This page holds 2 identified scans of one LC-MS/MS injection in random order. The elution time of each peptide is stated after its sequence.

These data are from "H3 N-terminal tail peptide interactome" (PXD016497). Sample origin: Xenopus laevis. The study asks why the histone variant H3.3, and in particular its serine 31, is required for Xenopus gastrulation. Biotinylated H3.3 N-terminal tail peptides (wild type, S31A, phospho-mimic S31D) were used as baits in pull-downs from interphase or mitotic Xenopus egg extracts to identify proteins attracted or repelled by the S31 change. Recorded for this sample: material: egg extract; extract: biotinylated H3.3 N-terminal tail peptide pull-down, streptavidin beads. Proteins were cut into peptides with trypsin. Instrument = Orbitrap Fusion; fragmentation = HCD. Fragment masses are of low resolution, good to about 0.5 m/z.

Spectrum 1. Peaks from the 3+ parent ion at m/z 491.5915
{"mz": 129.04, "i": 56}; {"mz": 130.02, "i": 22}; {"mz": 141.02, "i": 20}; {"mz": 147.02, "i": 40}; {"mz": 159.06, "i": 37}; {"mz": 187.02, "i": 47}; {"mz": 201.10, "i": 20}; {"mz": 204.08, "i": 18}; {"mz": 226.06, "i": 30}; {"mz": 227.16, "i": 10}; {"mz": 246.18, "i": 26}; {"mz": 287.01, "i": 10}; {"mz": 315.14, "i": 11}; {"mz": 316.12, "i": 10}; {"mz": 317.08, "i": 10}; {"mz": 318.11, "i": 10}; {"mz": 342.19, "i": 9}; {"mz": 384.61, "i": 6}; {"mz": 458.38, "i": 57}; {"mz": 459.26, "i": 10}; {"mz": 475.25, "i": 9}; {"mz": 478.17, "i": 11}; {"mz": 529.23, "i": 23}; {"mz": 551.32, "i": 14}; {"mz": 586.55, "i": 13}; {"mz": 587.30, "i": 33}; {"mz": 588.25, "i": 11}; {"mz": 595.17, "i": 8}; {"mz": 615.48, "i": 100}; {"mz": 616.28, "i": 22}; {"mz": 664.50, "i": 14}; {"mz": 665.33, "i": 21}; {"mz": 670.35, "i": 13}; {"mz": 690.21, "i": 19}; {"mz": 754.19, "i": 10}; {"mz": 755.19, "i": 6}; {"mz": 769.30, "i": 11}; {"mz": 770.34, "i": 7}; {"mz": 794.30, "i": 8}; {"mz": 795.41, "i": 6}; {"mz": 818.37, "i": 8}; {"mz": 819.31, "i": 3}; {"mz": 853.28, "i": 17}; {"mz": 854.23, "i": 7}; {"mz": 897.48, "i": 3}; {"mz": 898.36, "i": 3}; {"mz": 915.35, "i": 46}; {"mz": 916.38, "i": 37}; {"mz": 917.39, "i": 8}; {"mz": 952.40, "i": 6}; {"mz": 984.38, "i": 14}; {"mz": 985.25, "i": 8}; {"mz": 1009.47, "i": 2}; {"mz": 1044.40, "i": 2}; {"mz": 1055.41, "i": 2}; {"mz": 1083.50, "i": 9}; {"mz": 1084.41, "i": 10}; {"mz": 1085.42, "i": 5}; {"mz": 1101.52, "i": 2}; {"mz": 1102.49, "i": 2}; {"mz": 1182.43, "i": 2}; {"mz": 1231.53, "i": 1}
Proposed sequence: GSVGAGEPKCPLMVK (99%)
What each peak is:
{"mz": 129.04, "i": 56} = y1-H2O; {"mz": 130.02, "i": 22} = none; {"mz": 141.02, "i": 20} = none; {"mz": 147.02, "i": 40} = y1; {"mz": 159.06, "i": 37} = none; {"mz": 187.02, "i": 47} = none; {"mz": 201.10, "i": 20} = none; {"mz": 204.08, "i": 18} = none; {"mz": 226.06, "i": 30} = b3-H2O; {"mz": 227.16, "i": 10} = none; {"mz": 246.18, "i": 26} = y2; {"mz": 287.01, "i": 10} = none; {"mz": 315.14, "i": 11} = none; {"mz": 316.12, "i": 10} = none; {"mz": 317.08, "i": 10} = none; {"mz": 318.11, "i": 10} = none; {"mz": 342.19, "i": 9} = none; {"mz": 384.61, "i": 6} = none; {"mz": 458.38, "i": 57} = y8++; {"mz": 459.26, "i": 10} = none; {"mz": 475.25, "i": 9} = none; {"mz": 478.17, "i": 11} = none; {"mz": 529.23, "i": 23} = none; {"mz": 551.32, "i": 14} = y10++; {"mz": 586.55, "i": 13} = y11++; {"mz": 587.30, "i": 33} = y5; {"mz": 588.25, "i": 11} = y5 M+1; {"mz": 595.17, "i": 8} = none; {"mz": 615.48, "i": 100} = y12++; {"mz": 616.28, "i": 22} = none; {"mz": 664.50, "i": 14} = none; {"mz": 665.33, "i": 21} = y13++; {"mz": 670.35, "i": 13} = none; {"mz": 690.21, "i": 19} = y6; {"mz": 754.19, "i": 10} = none; {"mz": 755.19, "i": 6} = none; {"mz": 769.30, "i": 11} = none; {"mz": 770.34, "i": 7} = none; {"mz": 794.30, "i": 8} = none; {"mz": 795.41, "i": 6} = none; {"mz": 818.37, "i": 8} = y7; {"mz": 819.31, "i": 3} = y7 M+1; {"mz": 853.28, "i": 17} = none; {"mz": 854.23, "i": 7} = none; {"mz": 897.48, "i": 3} = none; {"mz": 898.36, "i": 3} = none; {"mz": 915.35, "i": 46} = y8; {"mz": 916.38, "i": 37} = none; {"mz": 917.39, "i": 8} = none; {"mz": 952.40, "i": 6} = none; {"mz": 984.38, "i": 14} = none; {"mz": 985.25, "i": 8} = none; {"mz": 1009.47, "i": 2} = none; {"mz": 1044.40, "i": 2} = y9; {"mz": 1055.41, "i": 2} = none; {"mz": 1083.50, "i": 9} = y10-H2O; {"mz": 1084.41, "i": 10} = none; {"mz": 1085.42, "i": 5} = none; {"mz": 1101.52, "i": 2} = y10; {"mz": 1102.49, "i": 2} = none; {"mz": 1182.43, "i": 2} = none; {"mz": 1231.53, "i": 1} = none
tR = 37.6 min

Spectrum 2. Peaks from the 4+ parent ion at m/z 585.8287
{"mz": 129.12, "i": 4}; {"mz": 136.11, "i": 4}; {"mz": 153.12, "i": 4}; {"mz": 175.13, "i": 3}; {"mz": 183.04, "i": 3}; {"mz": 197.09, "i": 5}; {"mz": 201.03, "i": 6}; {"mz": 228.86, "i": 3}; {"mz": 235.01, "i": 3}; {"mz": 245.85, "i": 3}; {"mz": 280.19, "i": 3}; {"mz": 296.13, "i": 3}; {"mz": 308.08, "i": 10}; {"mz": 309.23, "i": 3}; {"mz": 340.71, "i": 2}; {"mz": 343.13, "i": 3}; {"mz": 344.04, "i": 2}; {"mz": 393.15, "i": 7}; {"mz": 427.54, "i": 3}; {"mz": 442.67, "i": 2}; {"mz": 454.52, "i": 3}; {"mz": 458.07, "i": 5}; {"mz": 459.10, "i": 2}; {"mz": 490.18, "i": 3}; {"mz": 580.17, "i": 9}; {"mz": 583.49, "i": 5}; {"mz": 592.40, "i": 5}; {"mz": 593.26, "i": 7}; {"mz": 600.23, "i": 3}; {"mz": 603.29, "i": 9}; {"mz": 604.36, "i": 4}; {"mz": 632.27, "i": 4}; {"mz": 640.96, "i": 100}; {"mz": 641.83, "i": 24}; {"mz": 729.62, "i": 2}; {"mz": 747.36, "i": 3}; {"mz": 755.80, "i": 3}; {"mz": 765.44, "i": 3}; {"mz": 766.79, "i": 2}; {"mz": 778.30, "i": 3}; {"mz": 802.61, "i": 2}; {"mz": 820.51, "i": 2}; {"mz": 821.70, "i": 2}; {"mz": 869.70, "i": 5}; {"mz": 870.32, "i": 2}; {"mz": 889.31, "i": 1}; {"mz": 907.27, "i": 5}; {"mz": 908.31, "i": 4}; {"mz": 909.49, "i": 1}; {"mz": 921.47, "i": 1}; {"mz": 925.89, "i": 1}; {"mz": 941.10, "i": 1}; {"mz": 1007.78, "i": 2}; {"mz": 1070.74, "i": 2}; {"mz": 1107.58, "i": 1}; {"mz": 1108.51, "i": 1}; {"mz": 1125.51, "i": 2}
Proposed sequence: PVVPPIPMNDPPPGFRDILLR (99%)
What each peak is:
{"mz": 129.12, "i": 4} = none; {"mz": 136.11, "i": 4} = none; {"mz": 153.12, "i": 4} = none; {"mz": 175.13, "i": 3} = y1; {"mz": 183.04, "i": 3} = none; {"mz": 197.09, "i": 5} = b2; {"mz": 201.03, "i": 6} = none; {"mz": 228.86, "i": 3} = none; {"mz": 235.01, "i": 3} = none; {"mz": 245.85, "i": 3} = none; {"mz": 280.19, "i": 3} = none; {"mz": 296.13, "i": 3} = b3; {"mz": 308.08, "i": 10} = none; {"mz": 309.23, "i": 3} = none; {"mz": 340.71, "i": 2} = none; {"mz": 343.13, "i": 3} = none; {"mz": 344.04, "i": 2} = none; {"mz": 393.15, "i": 7} = b4; {"mz": 427.54, "i": 3} = none; {"mz": 442.67, "i": 2} = none; {"mz": 454.52, "i": 3} = none; {"mz": 458.07, "i": 5} = none; {"mz": 459.10, "i": 2} = none; {"mz": 490.18, "i": 3} = b5; {"mz": 580.17, "i": 9} = y15+++; {"mz": 583.49, "i": 5} = none; {"mz": 592.40, "i": 5} = y10++; {"mz": 593.26, "i": 7} = none; {"mz": 600.23, "i": 3} = none; {"mz": 603.29, "i": 9} = b6; {"mz": 604.36, "i": 4} = b6 M+1; {"mz": 632.27, "i": 4} = none; {"mz": 640.96, "i": 100} = y11++; {"mz": 641.83, "i": 24} = none; {"mz": 729.62, "i": 2} = none; {"mz": 747.36, "i": 3} = none; {"mz": 755.80, "i": 3} = none; {"mz": 765.44, "i": 3} = none; {"mz": 766.79, "i": 2} = none; {"mz": 778.30, "i": 3} = b15++; {"mz": 802.61, "i": 2} = none; {"mz": 820.51, "i": 2} = none; {"mz": 821.70, "i": 2} = none; {"mz": 869.70, "i": 5} = none; {"mz": 870.32, "i": 2} = none; {"mz": 889.31, "i": 1} = none; {"mz": 907.27, "i": 5} = none; {"mz": 908.31, "i": 4} = none; {"mz": 909.49, "i": 1} = none; {"mz": 921.47, "i": 1} = none; {"mz": 925.89, "i": 1} = none; {"mz": 941.10, "i": 1} = none; {"mz": 1007.78, "i": 2} = none; {"mz": 1070.74, "i": 2} = none; {"mz": 1107.58, "i": 1} = none; {"mz": 1108.51, "i": 1} = none; {"mz": 1125.51, "i": 2} = none
tR = 104.9 min